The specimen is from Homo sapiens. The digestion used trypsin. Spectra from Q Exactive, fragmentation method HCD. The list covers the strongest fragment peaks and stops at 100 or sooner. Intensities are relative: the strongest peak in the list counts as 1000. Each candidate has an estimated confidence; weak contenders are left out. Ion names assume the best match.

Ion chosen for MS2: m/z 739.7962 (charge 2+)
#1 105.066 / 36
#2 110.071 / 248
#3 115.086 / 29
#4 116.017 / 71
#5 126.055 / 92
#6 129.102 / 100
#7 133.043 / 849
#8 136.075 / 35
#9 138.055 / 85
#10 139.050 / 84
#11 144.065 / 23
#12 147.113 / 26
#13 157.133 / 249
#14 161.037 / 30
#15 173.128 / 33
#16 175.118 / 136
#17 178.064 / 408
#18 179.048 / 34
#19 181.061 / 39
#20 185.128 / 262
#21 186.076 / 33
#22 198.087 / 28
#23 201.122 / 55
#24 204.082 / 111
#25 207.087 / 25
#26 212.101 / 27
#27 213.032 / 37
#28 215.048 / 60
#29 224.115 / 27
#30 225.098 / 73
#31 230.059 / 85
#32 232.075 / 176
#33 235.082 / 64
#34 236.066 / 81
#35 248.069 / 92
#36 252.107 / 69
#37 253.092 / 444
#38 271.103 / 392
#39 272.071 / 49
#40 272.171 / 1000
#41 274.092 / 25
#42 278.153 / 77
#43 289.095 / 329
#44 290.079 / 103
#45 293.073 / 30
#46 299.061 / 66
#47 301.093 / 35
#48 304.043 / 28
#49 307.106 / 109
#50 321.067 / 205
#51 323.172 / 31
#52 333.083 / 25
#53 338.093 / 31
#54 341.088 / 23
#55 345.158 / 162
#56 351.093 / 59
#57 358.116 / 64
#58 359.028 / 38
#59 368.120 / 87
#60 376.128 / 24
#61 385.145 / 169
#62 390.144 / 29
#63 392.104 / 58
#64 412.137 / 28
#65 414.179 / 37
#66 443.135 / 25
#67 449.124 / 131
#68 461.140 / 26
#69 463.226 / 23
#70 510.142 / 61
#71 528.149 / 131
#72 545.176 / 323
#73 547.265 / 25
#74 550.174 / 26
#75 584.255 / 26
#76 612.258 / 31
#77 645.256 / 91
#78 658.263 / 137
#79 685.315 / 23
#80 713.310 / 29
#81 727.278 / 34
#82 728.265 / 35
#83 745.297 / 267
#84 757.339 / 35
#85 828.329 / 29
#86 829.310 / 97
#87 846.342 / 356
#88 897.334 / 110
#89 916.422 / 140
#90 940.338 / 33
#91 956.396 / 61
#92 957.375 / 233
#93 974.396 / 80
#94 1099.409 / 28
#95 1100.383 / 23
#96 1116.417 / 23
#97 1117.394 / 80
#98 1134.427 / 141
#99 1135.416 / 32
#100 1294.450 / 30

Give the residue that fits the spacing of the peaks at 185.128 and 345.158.
The spacing of 160.030 matches cysteine (C) with carbamidomethylation, whose residue mass is 160.031.

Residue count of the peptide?
Residues: 12.

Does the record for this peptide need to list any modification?
Yes. On the peptide: carbamidomethylation on C3, carbamidomethylation on C4 and carbamidomethylation on C9.

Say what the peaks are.
y2 271.103; y3 385.145; y4 545.176; y5 658.263; y6 745.297; y7 846.342; y8 974.396; y9 1134.427; y10 1294.450; b2 185.128; b3 345.158; y2-H2O 253.092; y3-NH3 368.120; y4-NH3 528.149; y6-H2O 727.278; y6-NH3 728.265; y7-H2O 828.329; y7-NH3 829.310; y8-NH3 957.375; y9-H2O 1116.417; y9-NH3 1117.394; a2 157.133; internal C[Carbamidomethyl]QT 390.144; internal AC[Carbamidomethyl]C[Carbamidomethyl] 392.104; internal C[Carbamidomethyl]NH 412.137; internal C[Carbamidomethyl]C[Carbamidomethyl]Q 449.124; internal C[Carbamidomethyl]C[Carbamidomethyl]QT 550.174; imm H 110.071; imm C(cam) 133.043

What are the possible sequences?
IAC[Carbamidomethyl]C[Carbamidomethyl]QTSLC[Carbamidomethyl]NHD - very strong